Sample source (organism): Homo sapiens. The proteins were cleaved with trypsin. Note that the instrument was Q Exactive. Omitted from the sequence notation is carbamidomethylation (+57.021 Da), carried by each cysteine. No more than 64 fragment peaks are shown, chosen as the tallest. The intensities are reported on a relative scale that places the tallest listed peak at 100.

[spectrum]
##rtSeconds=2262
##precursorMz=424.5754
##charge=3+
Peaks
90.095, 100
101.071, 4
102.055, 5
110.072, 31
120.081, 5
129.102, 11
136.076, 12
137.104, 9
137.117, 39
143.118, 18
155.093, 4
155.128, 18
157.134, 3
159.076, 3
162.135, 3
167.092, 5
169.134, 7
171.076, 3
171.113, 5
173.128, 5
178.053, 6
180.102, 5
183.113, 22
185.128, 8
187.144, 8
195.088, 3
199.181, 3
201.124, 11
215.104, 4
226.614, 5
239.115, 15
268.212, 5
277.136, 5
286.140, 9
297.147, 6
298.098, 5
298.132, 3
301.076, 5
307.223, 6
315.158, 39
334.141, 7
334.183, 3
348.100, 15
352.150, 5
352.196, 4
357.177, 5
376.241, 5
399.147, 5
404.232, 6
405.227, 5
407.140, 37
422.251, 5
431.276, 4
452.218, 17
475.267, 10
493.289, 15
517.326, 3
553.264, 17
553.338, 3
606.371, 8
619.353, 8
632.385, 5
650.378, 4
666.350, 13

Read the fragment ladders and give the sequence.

The 3+ precursor ion, m/z 424.5754, has neutral mass 1270.704 Da.

Reading from the C-terminal end, the y series starts at water plus a proton (19.018):
y1 155.128: +136.110 = K(+8.01)
y2 315.158: +160.030 = C(+57.02)
y3 452.218: +137.060 = H
y4 553.264: +101.046 = T
y5 666.350: +113.086 = L/I
Mass difference, last y ion to MH+: 605.36 = a gap, left open

The b series goes from the N-terminus, and its starting value is a proton (1.007):
b 307.223: +306.216 = a gap, left open
b 422.251: +115.028 = D
b 493.289: +71.038 = A
b 606.371: +113.082 = L/I

So far the sequence reads [306.216 Da]DALLTHCK(+8.01), with masses in place of the unread parts. I and L are not distinguished.

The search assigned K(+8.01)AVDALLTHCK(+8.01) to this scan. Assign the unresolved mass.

306.216 = K(+8.01)AV (calculated 306.215)
Calculated mass 1270.704 Da; observed 1270.704 Da.

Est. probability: 99%
Matched peaks: 110.072 [imm. H]; 137.117 [y1-H2O]; 155.128 [y1]; 226.614 [y3^2]; 277.136 [y4^2]; 286.140 [internal AVD]; 297.147 [y2-H2O]; 298.132 [y2-NH3]; 307.223 [b3]; 315.158 [y2]; 352.196 [internal LTH]; 357.177 [internal AVDA]; 399.147 [internal THC]; 405.227 [b4-NH3]; 422.251 [b4]; 452.218 [y3]; 493.289 [b5]; 553.264 [y4]; 606.371 [b6]; 666.350 [y5]